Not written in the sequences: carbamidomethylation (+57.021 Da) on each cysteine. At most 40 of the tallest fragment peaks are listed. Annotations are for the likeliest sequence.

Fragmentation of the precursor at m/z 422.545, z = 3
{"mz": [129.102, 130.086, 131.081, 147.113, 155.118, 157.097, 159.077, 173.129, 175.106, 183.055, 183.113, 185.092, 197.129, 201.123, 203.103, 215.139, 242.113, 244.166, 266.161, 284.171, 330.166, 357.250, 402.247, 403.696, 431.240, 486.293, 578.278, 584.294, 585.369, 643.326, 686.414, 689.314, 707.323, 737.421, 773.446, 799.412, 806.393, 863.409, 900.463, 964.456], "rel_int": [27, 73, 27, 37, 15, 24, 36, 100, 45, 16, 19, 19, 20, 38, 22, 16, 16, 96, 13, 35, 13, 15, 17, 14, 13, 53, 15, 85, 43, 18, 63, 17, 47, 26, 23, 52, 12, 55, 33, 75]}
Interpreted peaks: {"y1-H2O": 129.10, "y1-NH3": 130.09, "y1": 147.11, "a2": 175.11, "b2-H2O": 185.09, "b2": 203.10, "y2-H2O": 266.16, "y2": 284.17, "y6++": 403.70, "y3": 431.24, "y4": 578.28, "y5-H2O": 689.31, "y5": 707.32, "y7-CH4SO": 799.41, "y6": 806.39, "y7": 863.41, "y8-CH4SO": 900.46, "y8": 964.46}
Shortlist:
* TTVTGVEM[+15.9949]FHK	0.99
Molecular formula: C55H88N14O18S; Calculated monoisotopic mass: 1264.6122 Da; Intensity explained: 44%; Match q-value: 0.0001; Residues whose order the peaks leave open: none

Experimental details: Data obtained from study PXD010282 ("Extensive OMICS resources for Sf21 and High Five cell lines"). Species listed for the study: Spodoptera frugiperda and Trichoplusia ni. Sample details: strain: High Five; material: cells; extract: tryptic peptides, high pH reversed-phase prefractionated; method: MaxQuant Andromeda peak list, HCD FTMS. Digestion protease: trypsin. Multiply charged fragments may be listed at their singly charged m/z, since the data were charge-deconvoluted.